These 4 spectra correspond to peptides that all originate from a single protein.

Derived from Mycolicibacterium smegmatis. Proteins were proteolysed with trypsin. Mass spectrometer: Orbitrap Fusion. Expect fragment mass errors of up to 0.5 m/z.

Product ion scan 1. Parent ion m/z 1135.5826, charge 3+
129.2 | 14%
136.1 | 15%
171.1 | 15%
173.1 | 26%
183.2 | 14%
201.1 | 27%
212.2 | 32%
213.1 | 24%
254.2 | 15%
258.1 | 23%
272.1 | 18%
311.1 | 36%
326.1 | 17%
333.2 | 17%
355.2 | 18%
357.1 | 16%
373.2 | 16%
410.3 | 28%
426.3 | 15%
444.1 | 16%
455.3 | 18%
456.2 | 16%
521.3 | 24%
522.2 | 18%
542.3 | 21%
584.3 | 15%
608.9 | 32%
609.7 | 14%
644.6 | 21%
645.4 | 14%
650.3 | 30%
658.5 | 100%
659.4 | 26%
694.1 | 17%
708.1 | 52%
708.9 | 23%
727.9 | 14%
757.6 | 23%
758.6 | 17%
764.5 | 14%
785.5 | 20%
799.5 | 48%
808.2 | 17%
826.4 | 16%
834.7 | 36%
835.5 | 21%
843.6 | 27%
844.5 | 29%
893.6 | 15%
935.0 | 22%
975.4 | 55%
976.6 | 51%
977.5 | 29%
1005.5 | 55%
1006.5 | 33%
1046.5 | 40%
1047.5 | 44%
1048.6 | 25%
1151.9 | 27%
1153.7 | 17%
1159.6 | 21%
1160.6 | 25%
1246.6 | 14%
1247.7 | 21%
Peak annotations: 658.5 b13²⁺ | 975.4 y8 | 1005.5 b10 | 708.1 b14²⁺ | 1046.5 y9 | 1006.5 b10 iso1 | 608.9 b12²⁺ | 650.3 y5 | 843.6 b17²⁺ | 521.3 y4 | 757.6 b15²⁺ | 258.1 b2 | 1159.6 y10 | 785.5 b8 | 272.1 b5²⁺ | 355.2 b3 | 333.2 y2 | 808.2 b16²⁺ | 136.1 imm(Y) | 1246.6 y11
Best hit: TRPSTANGGYPNVVVTAVTATTSIAPDIESTWK [confident, 99%]

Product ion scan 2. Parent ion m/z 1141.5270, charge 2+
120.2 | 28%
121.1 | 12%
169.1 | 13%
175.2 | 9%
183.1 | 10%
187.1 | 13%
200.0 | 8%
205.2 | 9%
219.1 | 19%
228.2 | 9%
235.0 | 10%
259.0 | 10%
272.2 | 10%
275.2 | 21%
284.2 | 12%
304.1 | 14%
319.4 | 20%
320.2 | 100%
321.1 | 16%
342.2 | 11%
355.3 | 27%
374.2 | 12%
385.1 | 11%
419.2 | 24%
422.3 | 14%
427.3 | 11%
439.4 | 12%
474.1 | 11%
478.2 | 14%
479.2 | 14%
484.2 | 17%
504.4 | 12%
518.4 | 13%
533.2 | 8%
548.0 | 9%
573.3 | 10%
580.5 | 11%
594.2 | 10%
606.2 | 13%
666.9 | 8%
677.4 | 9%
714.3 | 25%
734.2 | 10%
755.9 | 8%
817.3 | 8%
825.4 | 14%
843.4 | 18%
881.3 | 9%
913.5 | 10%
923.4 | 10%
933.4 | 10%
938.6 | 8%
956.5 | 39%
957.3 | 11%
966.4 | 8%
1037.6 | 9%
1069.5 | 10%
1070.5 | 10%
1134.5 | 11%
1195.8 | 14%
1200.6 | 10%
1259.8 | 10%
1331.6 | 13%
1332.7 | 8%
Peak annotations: 320.2 b3 | 956.5 y8 | 120.2 imm(F) | 355.3 y3 | 714.3 y6 | 419.2 b4 | 843.4 y7 | 484.2 y4 | 825.4 y7-H2O | 1331.6 y11 | 957.3 y8 iso1 | 1069.5 y9 | 923.4 a10 or y17-H2O²⁺ | 933.4 b10-H2O | 734.2 b7-H2O | 1200.6 y10 | 1332.7 y11 iso1 | 938.6 y8-H2O
Best hit: DGFVFGEAGAMMIIETEEHAK [confident, 99%]

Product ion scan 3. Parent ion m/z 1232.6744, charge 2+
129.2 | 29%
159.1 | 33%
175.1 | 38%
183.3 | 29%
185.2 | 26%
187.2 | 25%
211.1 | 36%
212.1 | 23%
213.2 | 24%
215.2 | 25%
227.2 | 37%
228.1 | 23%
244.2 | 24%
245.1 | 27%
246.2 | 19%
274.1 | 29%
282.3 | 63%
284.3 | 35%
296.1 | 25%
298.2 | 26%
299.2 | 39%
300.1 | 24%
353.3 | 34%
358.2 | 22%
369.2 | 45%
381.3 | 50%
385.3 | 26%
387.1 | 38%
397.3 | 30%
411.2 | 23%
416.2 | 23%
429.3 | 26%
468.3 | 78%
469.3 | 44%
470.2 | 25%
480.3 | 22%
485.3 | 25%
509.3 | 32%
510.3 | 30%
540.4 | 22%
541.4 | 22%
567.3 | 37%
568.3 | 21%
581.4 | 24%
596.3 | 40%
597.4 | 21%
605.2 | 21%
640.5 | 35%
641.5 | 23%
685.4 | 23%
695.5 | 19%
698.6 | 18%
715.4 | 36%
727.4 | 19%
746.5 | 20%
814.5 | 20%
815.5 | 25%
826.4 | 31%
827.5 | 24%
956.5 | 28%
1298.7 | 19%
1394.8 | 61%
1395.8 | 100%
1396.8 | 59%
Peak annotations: 468.3 b5 | 1394.8 y15 | 175.1 y1 | 567.3 b6 | 715.4 y7 | 284.3 b3 | 159.1 a2 | 826.4 b8 | 397.3 b4 | 187.2 b2 | 416.2 y4 | 814.5 y8 | 695.5 b7 | 246.2 y2
Best hit: VSPLAVQMIMPNGAAAVVGLELGAR [confident, 99%]

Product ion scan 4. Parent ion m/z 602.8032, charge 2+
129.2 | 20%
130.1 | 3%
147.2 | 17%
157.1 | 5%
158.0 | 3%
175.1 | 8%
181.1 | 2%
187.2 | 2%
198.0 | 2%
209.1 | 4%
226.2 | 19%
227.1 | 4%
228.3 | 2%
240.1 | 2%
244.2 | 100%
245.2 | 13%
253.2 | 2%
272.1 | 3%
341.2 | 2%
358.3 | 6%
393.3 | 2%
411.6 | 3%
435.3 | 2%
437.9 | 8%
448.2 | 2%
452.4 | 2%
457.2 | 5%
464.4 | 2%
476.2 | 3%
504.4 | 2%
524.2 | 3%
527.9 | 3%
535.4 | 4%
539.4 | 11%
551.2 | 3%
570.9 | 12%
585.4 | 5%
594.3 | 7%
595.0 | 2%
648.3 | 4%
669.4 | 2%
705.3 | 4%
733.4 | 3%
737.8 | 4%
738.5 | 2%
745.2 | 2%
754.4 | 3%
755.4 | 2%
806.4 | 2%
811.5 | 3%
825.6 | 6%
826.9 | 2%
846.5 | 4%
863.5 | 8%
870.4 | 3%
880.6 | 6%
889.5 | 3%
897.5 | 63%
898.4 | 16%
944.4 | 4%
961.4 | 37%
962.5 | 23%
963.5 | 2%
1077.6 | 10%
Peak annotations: 244.2 y2 | 961.4 b9 | 962.5 b9 iso1 | 129.2 a1 or y1-H2O | 226.2 y2-H2O | 147.2 y1 | 358.3 b3-NH3 | 944.4 b9-NH3 | 648.3 a6 | 705.3 a7 | 846.5 b8 | 733.4 b7 | 476.2 a4 | 341.2 y3-H2O | 504.4 b4
Best hit: RAM[Oxidation]ETAGLDPK [confident, 99%]

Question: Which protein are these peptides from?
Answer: 3-oxoacyl-(Acyl-carrier-protein) synthase 1 KasA (kasA, I7FPP0).

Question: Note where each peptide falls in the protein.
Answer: TRPSTANGGYPNVVVTAVTATTSIAPDIESTWK (2-34), VSPLAVQMIMPNGAAAVVGLELGAR (137-161), DGFVFGEAGAMMIIETEEHAK (235-255), RAMETAGLDPK (293-303).

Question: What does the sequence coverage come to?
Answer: 90 of 416 residues; coverage 22%.